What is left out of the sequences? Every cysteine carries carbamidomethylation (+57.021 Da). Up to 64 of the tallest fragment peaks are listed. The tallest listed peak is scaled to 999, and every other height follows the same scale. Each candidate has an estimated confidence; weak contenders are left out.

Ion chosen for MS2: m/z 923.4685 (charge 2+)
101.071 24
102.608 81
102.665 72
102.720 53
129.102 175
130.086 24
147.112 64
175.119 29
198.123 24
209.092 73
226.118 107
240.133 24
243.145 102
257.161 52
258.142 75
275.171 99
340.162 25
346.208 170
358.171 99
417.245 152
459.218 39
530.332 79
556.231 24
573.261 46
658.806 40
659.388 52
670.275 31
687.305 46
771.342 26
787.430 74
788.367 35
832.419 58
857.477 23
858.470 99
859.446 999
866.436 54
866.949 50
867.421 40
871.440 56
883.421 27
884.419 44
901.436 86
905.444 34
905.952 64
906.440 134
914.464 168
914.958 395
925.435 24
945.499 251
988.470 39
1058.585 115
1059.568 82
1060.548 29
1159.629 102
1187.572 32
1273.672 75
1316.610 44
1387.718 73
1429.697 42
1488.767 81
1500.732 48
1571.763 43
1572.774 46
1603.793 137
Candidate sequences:
#1 NKDTNNTLSAQELAAQK [near certain]
Calculated monoisotopic mass: 1844.9228 Da | Intensity explained: 62% | Protein match: Endonuclease MutS2 (mutS2, A0A3E4KXJ0) | Protein's organism: Bacteroides intestinalis | Order taken from the database: N1-K2
Fragment ions: 101.071 (immonium Q); 129.102 (y1-H2O); 130.086 (y1-NH3); 147.112 (y1); 226.118 (b2-NH3); 243.145 (b2); 257.161 (y2-H2O); 258.142 (y2-NH3); 275.171 (y2); 340.162 (b3-H2O); 346.208 (y3); 358.171 (b3); 417.245 (y4); 459.218 (b4); 530.332 (y5); 556.231 (b5-NH3); 573.261 (b5); 658.806 (b12++); 670.275 (b6-NH3); 687.305 (b6); 787.430 (y7); 858.470 (y8); 883.421 (b8-H2O); 884.419 (b8-NH3); 901.436 (b8); 914.464 (precursor-H2O++); 914.958 (precursor-NH3++); 945.499 (y9); 988.470 (b9); 1058.585 (y10); 1159.629 (y11); 1187.572 (b11); 1273.672 (y12); 1316.610 (b12); 1387.718 (y13); 1429.697 (b13); 1488.767 (y14); 1500.732 (b14); 1571.763 (b15); 1572.774 (b15 M+1); 1603.793 (y15)

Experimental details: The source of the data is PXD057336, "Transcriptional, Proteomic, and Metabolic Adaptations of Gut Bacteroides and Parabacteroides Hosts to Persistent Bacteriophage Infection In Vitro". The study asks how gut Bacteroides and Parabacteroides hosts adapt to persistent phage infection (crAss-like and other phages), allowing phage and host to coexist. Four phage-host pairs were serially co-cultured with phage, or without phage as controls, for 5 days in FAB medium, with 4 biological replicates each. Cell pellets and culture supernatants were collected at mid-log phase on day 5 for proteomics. Proteolysis: trypsin. MS2 spectra: HCD, acquired on Orbitrap Exploris 480.